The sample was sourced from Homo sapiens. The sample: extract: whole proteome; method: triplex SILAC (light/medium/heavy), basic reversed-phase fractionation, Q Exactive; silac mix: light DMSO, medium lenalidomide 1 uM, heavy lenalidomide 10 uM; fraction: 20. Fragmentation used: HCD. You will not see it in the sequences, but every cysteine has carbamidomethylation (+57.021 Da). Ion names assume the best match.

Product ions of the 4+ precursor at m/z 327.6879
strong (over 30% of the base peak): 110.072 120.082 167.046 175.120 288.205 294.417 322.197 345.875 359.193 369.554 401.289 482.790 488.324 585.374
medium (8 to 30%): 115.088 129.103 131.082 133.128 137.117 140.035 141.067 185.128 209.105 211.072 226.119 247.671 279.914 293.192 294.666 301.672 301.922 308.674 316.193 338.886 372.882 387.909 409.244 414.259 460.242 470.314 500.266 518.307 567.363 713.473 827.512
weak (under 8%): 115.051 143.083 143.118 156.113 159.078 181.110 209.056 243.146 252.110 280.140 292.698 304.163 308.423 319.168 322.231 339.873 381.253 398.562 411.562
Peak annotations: y1 at 175.120; y2 at 288.205; y3 at 401.289; y4 at 488.324; y5 at 585.374; y5²⁺ at 293.192; y6 at 713.473; y7 at 827.512; y7²⁺ at 414.259; y8²⁺ at 482.790; y8³⁺ at 322.197; y9²⁺ at 518.307; y9³⁺ at 345.875; y10³⁺ at 369.554; y11³⁺ at 398.562; y4-H2O at 470.314; y5-H2O at 567.363; internal AA-CO at 115.088; internal SA-CO at 131.082; internal SA-H2O at 141.067; internal AA at 143.083; internal SA at 159.078; internal AH-CO at 181.110; internal AH at 209.105; internal NK at 243.146; internal HN at 252.110; internal AAH at 280.140; immonium H at 110.072
ID: NSAAHNKPSLIR 99%
Modifications: none
Elemental formula: C55H94N20O17
Theoretical neutral mass: 1306.7106 Da
Error: +9.1 ppm
Explained intensity: 60%
Bonds covered: 11 of 11
Protein match: Cullin-associated NEDD8-dissociated protein 1 (CAND1, Q86VP6)